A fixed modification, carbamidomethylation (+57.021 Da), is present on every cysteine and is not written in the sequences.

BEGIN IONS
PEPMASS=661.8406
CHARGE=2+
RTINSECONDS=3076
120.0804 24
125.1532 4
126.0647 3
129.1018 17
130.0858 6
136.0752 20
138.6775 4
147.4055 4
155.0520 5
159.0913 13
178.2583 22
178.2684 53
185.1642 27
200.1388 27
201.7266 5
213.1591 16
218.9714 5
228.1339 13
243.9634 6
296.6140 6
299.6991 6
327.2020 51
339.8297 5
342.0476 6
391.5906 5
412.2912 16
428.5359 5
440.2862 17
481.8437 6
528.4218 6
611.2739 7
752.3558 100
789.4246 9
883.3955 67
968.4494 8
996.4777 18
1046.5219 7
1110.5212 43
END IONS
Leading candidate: LVNIMPYESTR (prob. 90%)
Modifications: none
Molecular formula: C58H95N15O18S
Mass error: -2.5 ppm
Bond coverage: 4 of 10
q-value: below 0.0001
Neutral mass: 1321.667 Da
Fragment matches: Y immonium 136.0752 | a2 185.1642 | int(NI-CO) 200.1388 | b2 213.1591 | int(NI) 228.1339 | b3 327.2020 | a4 412.2912 | b4 440.2862 | y6 752.3558 | y7 883.3955 | y8 996.4777 | y9 1110.5212

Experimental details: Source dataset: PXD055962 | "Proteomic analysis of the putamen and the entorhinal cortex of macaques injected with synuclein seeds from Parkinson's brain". Protease used: trypsin. MS/MS on Orbitrap Fusion Lumos, fragmentation by HCD.